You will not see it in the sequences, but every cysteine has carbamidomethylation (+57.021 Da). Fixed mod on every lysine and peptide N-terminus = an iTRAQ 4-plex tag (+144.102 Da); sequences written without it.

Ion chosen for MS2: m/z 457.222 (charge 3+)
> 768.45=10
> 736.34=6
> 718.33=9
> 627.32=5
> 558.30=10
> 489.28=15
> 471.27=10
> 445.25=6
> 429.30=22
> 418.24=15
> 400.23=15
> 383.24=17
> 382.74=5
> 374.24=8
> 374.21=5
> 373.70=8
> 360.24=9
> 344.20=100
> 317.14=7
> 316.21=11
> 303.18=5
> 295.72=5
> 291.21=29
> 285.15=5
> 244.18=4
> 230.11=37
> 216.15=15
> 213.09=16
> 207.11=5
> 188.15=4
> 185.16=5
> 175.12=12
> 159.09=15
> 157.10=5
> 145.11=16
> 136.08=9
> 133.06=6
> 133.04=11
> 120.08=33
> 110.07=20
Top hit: ATTACSFAVSPN
How sure: very high, 99%
Runners-up: none
Explained intensity: 39% | Neutral mass: 1368.644 Da | Cleavage: one end was not made by the enzyme
Peak annotations:
> 768.45=10 none
> 736.34=6 b(6)
> 718.33=9 b(6)-H2O
> 627.32=5 none
> 558.30=10 none
> 489.28=15 b(4)
> 471.27=10 b(4)-H2O
> 445.25=6 none
> 429.30=22 none
> 418.24=15 b(3)
> 400.23=15 b(3)-H2O
> 383.24=17 none
> 382.74=5 none
> 374.24=8 none
> 374.21=5 none
> 373.70=8 none
> 360.24=9 none
> 344.20=100 none
> 317.14=7 y(3)
> 316.21=11 none
> 303.18=5 none
> 295.72=5 none
> 291.21=29 none
> 285.15=5 none
> 244.18=4 none
> 230.11=37 y(2)
> 216.15=15 b(1)
> 213.09=16 y(2)-NH3
> 207.11=5 none
> 188.15=4 a(1)
> 185.16=5 none
> 175.12=12 none
> 159.09=15 none
> 157.10=5 none
> 145.11=16 intact tag
> 136.08=9 none
> 133.06=6 y(1)
> 133.04=11 imm C(cam)
> 120.08=33 imm F
> 110.07=20 none

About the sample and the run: Sample origin: Mus musculus. Sample details: material: sperm; itraq mix: Cmtm4 knockout and wild type. The protease here was trypsin. The mass spectrometer used for acquisition was Q Exactive.